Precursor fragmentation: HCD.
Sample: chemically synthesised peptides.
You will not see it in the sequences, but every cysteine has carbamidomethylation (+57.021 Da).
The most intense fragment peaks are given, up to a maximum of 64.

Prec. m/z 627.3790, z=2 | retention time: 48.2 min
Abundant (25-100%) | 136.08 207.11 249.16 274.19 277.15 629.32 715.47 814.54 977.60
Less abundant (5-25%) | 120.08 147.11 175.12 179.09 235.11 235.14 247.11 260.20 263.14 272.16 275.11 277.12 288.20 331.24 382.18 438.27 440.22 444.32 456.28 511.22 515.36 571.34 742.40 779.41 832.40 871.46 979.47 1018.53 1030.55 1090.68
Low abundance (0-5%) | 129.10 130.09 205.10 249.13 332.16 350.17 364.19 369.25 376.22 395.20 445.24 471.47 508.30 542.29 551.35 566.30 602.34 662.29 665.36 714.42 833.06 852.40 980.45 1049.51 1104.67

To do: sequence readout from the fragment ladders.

The precursor sits at m/z 627.3790 with charge 2+, so the neutral mass is 1252.743 Da.

The y-ion series, read from the C-terminus, with a start of 19.018 (water plus a proton):
y1 147.11: +128.09 = K
y2 260.20: +113.09 = L/I
y3 331.24: +71.04 = A
y4 444.32: +113.08 = L/I
y5 515.36: +71.04 = A
y7 715.47: +200.11 = a gap, perhaps L/I + S, or T + V
y8 814.54: +99.07 = V
y9 977.60: +163.06 = Y
y10 1090.68: +113.08 = L/I
Mass difference, last y ion to MH+: 163.07 = Y

Start at 1.007 (a proton) and follow the b series from the N-terminus:
b2 277.15: +276.14 = a gap, perhaps L/I + Y
b3 440.22: +163.07 = Y

Putting the steps together: YLYV<gap 200.11>ALALK. This is not a full sequence. Read L as L or I.

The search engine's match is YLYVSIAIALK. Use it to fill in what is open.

Gap 200.11 -> SI (200.116)
Peptide mass: 1252.743 Da (calculated).

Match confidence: 99%
Peaks accounted for: 147.11 [y1 +K], 260.20 [y2 +L], 331.24 [y3 +A], 444.32 [y4 +I], 515.36 [y5 +A], 715.47 [y7 +SI], 814.54 [y8 +V], 977.60 [y9 +Y], 1090.68 [y10 +L], 277.15 [b2 +YL], 440.22 [b3 +Y], 129.10 [y1-18], 130.09 [y1-17], 249.16 [a2], 235.14 [int(YV-28)], 263.14 [int(YV)], 272.16 [int(SIA)], 332.16 [int(YVS-18)], 350.17 [int(YVS)], 369.25 [int(IAIA)], 376.22 [int(LYV)], 136.08 [immonium Y]